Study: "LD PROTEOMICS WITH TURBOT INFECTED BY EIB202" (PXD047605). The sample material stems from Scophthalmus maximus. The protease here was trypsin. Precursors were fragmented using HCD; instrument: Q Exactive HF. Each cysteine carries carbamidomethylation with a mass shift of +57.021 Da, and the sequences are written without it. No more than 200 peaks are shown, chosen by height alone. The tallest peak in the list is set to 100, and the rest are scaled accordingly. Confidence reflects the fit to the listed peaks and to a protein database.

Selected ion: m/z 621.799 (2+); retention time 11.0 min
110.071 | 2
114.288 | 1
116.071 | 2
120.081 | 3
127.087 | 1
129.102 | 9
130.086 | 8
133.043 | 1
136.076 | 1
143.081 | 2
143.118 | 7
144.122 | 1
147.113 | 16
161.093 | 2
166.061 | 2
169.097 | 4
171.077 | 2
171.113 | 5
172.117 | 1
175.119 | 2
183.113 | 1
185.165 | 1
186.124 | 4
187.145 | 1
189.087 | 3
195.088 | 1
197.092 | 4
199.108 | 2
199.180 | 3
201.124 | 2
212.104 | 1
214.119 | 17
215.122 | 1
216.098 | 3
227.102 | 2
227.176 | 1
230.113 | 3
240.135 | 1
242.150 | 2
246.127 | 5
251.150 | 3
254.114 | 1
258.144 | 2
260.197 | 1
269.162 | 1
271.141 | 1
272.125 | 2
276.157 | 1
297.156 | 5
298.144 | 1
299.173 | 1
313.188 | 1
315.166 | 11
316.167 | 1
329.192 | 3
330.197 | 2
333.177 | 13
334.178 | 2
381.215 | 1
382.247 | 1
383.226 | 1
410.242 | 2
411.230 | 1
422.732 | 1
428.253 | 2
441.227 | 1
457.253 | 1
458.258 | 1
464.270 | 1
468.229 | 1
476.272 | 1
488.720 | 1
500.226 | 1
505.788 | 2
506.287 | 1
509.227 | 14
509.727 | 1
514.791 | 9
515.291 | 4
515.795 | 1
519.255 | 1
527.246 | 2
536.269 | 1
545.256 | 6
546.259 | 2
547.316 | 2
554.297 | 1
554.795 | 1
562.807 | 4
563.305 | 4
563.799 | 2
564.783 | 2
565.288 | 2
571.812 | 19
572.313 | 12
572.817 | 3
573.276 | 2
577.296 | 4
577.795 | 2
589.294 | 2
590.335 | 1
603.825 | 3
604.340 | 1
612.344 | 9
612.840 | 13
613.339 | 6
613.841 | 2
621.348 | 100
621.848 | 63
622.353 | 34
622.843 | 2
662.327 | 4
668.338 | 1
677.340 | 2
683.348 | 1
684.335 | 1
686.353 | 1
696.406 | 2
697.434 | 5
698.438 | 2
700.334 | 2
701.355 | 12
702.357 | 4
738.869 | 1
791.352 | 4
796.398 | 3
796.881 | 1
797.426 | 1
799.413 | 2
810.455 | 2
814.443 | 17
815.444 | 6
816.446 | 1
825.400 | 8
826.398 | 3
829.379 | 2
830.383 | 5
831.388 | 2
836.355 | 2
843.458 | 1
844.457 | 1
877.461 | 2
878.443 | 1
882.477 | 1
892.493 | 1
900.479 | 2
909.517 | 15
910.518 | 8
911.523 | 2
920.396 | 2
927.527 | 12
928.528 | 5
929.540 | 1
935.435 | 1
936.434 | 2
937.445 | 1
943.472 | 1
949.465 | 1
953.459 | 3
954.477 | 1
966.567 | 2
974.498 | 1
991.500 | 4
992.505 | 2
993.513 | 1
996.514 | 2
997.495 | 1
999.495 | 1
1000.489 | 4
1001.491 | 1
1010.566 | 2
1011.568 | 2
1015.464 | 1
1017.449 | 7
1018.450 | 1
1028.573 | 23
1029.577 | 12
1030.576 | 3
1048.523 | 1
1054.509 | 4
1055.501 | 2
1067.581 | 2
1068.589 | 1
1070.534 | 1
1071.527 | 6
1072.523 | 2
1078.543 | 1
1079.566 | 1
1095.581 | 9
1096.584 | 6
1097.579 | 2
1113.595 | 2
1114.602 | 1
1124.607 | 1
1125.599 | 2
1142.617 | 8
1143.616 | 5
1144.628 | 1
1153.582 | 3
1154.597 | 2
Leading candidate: STTQYDASELK (0.90)
Chemical formula: C52H83N13O22
Theoretical neutral mass: 1241.5776 Da
Share of listed intensity explained: 8%
Bond coverage: 6 of 10
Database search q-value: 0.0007
Measured neutral mass: 1241.583 Da
Residues the ladder does not order: S1-T2, Y5-A7, S8-E9
Marked peaks: 147.113 y1+; 129.102 y1-H2O+; 130.086 y1-NH3+; 825.400 y7+; 1054.509 y9+; 826.398 y7+ iso1; 189.087 b2+; 953.459 y8+; 161.093 a2+; 936.434 y8-NH3+; 171.077 b2-H2O+; 272.125 b3-H2O+; 476.272 y4+; 136.076 immonium Y; 260.197 y2+; 468.229 y8-H2O++; 937.445 y8-NH3+ iso1
Likely interfering peptide: VNTLIRPDGEK, 2+, precursor 621.35. Ions: 214.119 b2+; 276.157 y2+; 315.166 b3+; 333.177 y3+; 428.253 b4+; 545.256 y5+; 697.434 b6+; 701.355 y6+; 814.443 y7+; 909.517 b8+; 927.527 y8+; 1028.573 y9+; 1095.581 b10+; 1142.617 y10+